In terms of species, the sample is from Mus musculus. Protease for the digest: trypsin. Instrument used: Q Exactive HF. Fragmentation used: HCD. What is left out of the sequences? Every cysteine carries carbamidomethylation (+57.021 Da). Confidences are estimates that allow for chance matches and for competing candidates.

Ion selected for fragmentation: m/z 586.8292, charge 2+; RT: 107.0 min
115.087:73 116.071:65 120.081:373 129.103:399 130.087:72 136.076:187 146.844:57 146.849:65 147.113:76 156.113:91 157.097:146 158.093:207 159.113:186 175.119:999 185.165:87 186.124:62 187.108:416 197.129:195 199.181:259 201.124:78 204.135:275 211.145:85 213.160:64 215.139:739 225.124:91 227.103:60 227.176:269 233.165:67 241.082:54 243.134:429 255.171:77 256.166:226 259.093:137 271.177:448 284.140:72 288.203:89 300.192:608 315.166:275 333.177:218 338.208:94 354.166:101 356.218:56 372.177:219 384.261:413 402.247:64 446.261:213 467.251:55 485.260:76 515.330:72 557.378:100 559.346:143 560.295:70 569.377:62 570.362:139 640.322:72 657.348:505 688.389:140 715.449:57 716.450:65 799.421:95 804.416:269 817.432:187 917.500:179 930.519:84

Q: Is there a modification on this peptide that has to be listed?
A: No.

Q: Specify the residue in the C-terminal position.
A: That is lysine (K).

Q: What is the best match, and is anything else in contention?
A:
1. ELLEELLEGK (good, 90%)

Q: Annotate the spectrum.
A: y1-H2O at 129.10; y1-NH3 at 130.09; y1 at 147.11; y2-H2O at 186.12; y2-NH3 at 187.11; y2 at 204.14; a2 at 215.14; b2-H2O at 225.12; b2 at 243.13; y3-H2O at 315.17; y3 at 333.18; b3-H2O at 338.21; internal-LEE-H2O at 354.17; b3 at 356.22; internal-LEE at 372.18; y4 at 446.26; b4-H2O at 467.25; b4 at 485.26; y5 at 559.35; y6 at 688.39; y7-H2O at 799.42; y7 at 817.43; y8 at 930.52

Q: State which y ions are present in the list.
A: y1, y2, y3, y4, y5, y6, y7 and y8.

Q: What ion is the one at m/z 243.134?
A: The ion at m/z 243.134 is b2, corresponding to the first 2 residues (EL), charge 1+.

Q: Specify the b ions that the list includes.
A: b2, b3 and b4.

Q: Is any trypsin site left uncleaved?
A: No missed cleavages.